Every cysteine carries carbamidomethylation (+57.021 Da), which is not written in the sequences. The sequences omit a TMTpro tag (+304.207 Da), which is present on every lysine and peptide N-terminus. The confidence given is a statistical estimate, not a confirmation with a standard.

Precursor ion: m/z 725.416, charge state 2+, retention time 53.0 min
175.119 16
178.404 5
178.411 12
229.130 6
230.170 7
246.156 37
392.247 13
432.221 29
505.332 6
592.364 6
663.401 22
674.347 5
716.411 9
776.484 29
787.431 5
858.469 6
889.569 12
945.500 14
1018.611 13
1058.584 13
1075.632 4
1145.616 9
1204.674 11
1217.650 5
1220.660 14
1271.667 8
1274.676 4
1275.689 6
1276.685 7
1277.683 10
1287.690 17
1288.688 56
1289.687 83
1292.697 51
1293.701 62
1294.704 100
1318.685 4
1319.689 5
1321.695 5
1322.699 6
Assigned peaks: y1 = 175.119, y2-NH3 = 229.130, y2 = 246.156, b1 = 392.247, y4 = 432.221, b2 = 505.332, b3 = 592.364, b4 = 663.401, y6 = 674.347, prec-H2O++ = 716.411, b5 = 776.484, y7 = 787.431, y8 = 858.469, b6 = 889.569, y9 = 945.500, b7 = 1018.611, y10 = 1058.584, b8 = 1075.632, b9 = 1204.674
Best match: SLSAILEGEAR - 99%
Modifications: only the fixed ones | Molecular formula: C56[13C]7H109N15[15N]2O21 | Monoisotopic mass: 1448.8159 Da | Source protein: Oxysterol-binding protein-related protein 8 (OSBPL8, Q9BZF1) | Residues: 546-556 | Termini: one end was not made by the enzyme | Residues the ladder does not order: none

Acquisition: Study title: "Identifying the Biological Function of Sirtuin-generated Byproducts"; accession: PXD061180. Taxonomy: Homo sapiens. Protein cleavage by trypsin. Run on Orbitrap Fusion Lumos, fragmented with HCD.